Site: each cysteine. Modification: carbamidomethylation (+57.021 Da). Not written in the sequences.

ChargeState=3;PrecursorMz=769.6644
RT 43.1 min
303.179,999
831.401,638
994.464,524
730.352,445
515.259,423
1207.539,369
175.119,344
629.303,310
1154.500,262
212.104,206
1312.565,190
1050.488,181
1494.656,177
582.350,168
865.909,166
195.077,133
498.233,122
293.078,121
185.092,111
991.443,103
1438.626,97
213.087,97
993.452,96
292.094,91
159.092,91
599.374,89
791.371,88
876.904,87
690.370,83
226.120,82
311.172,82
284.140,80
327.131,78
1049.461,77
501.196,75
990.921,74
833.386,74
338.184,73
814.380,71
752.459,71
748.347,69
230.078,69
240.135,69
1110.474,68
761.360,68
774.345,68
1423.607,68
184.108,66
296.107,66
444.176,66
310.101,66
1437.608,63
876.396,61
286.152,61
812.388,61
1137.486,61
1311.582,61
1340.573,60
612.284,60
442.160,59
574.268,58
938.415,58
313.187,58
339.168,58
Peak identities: [(159.09, "imm(W)"), (175.12, "y1"), (184.11, "a2"), (185.09, "internal PD-CO"), (195.08, "b2-NH3"), (212.10, "b2"), (213.09, "internal PD"), (230.08, "internal DN"), (284.14, "internal PW"), (286.15, "y2-NH3"), (303.18, "y2"), (310.10, "b3-NH3"), (327.13, "b3"), (442.16, "internal PDND"), (498.23, "y4-NH3"), (501.20, "internal GPWC"), (515.26, "y4"), (612.28, "y5-NH3"), (629.30, "y5"), (730.35, "y6"), (814.38, "y7-NH3"), (831.40, "y7"), (876.40, "y14^2"), (876.90, "y14^2 isotope"), (990.92, "y16^2"), (994.46, "y8"), (1154.50, "y9"), (1340.57, "y10"), (1494.66, "y12")]
Likeliest peptide: NPDNDEKGPWCYTTNPDQR, 99%
Chemical formula: C96H139N29O36S
Calculated mass: 2305.9658 Da
Precursor mass error: +2.4 ppm
Matched intensity: 64%
Backbone bonds with an ion: 13 of 18
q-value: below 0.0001
Source protein: Plasminogen (PLG, A0A6J2DWR4)
Position in protein: 154-172
Neutral mass: 2305.971 Da

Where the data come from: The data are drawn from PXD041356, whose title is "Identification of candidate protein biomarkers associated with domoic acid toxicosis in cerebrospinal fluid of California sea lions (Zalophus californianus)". The sample material stems from Zalophus californianus. Sample conditions: material: cerebrospinal fluid; setting: stranded animals in rehabilitation, collected post-mortem. The enzyme used for digestion was trypsin. MS used: Orbitrap Fusion Lumos.